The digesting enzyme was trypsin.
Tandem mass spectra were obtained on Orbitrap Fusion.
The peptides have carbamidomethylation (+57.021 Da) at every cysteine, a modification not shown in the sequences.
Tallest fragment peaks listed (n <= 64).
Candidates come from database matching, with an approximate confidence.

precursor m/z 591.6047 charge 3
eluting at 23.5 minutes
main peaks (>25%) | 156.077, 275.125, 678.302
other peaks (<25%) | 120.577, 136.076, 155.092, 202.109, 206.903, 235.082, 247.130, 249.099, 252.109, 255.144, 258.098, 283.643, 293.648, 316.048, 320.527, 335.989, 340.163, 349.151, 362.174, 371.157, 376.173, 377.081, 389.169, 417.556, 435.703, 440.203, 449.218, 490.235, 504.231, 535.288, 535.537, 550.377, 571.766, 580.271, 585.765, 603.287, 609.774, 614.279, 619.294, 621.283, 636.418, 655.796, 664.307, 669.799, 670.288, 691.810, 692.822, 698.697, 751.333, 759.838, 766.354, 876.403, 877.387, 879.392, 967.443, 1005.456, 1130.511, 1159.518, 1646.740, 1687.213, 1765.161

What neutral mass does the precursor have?
Computed: 1771.792 Da. Method: (m/z − 1.00728) × 3.

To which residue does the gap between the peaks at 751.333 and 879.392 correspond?
The difference is 128.059, which corresponds to glutamine (Q), residue mass 128.059.

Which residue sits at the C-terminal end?
H, that is, histidine.

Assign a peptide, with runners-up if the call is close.
HHNPQHQQYANYVH
ID confidence: 99%

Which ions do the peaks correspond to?
136.076 → imm(Y)
156.077 → y1
247.130 → a2
252.109 → internal HN
255.144 → y2
275.125 → b2
340.163 → internal NPQ
349.151 → internal YAN
371.157 → b3-H2O
376.173 → b6 2+
389.169 → b3
440.203 → b7 2+
504.231 → b8 2+
580.271 → y9 2+
585.765 → b9 2+
603.287 → y5
614.279 → b5
619.294 → internal PQHQQ
621.283 → b10 2+
669.799 → b11-NH3 2+
678.302 → b11 2+
692.822 → y11 2+
751.333 → b6
759.838 → b12 2+
766.354 → y6
877.387 → y7-NH3
879.392 → b7
1005.456 → y8-NH3
1159.518 → y9

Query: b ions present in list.
b2, b3, b5, b6, b7, b8, b9, b10, b11 and b12.

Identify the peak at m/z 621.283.
The peak at m/z 621.283 is b10 2+: the first 10 residues (HHNPQHQQYA), charge 2+.

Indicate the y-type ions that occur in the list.
y1, y2, y5, y6, y9 and y11.